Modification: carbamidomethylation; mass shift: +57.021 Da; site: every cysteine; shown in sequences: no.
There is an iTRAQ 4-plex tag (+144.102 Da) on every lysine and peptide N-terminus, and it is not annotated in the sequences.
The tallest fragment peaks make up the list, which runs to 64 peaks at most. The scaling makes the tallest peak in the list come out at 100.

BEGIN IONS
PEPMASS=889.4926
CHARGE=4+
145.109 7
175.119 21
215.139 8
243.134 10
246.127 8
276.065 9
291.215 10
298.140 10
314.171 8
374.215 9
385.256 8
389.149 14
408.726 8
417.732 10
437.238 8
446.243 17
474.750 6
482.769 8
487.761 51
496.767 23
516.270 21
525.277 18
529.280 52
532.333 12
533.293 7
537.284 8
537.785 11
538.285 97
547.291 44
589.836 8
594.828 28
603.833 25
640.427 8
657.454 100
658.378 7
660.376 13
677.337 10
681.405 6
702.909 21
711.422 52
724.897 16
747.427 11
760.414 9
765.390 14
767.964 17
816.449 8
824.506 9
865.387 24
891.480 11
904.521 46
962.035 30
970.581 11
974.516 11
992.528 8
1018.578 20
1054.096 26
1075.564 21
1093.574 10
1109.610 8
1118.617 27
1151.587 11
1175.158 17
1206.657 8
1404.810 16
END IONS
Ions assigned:
175.12 → y1
385.26 → y3
657.45 → y4
970.58 → y7
711.42 → y11^2+
767.96 → y12^2+
824.51 → y13^2+
904.52 → y14^2+
962.04 → y15^2+
1018.58 → y16^2+
1054.10 → y17^2+
1118.62 → y18^2+
1175.16 → y19^2+
532.33 → b2
747.43 → b5
374.22 → b5^2+
417.73 → b6^2+
891.48 → b7
446.24 → b7^2+
992.53 → b8
496.77 → b8^2+
1093.57 → b9
547.29 → b9^2+
1206.66 → b10
603.83 → b10^2+
660.38 → b11^2+
724.90 → b12^2+
760.41 → b13^2+
640.43 → y4-NH3
1404.81 → y11-NH3
702.91 → y11-NH3^2+
1109.61 → y18-H2O^2+
658.38 → b4-H2O
816.45 → b6-H2O
408.73 → b6-H2O^2+
437.24 → b7-H2O^2+
974.52 → b8-H2O
487.76 → b8-H2O^2+
1075.56 → b9-H2O
538.29 → b9-H2O^2+
594.83 → b10-H2O^2+
215.14 → internal TL
243.13 → internal LE
276.07 → internal DC
314.17 → internal LEA
389.15 → internal LDC
145.11 → whole tag
Best hit: KDGSASGTTLLEALDCILPPTRPTDKPLR (prob. 99%)
Monoisotopic mass: 3553.9503 Da
Share of listed intensity explained: 81%
Bonds covered: 19 of 28
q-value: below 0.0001
Source protein: Elongation factor 1-alpha 1 (Eef1a1, P10126)
Precursor neutral mass: 3553.941 Da
Order not fixed by the main ion series: K1-D2, G3-A5, P19-R22, P23-D25, P27-L28

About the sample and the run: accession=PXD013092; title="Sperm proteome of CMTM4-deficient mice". Sampled organism(s): Mus musculus. Experimental condition: material: sperm; itraq mix: Cmtm4 knockout and wild type. Proteins were subjected to digestion with trypsin. MS used: Q Exactive.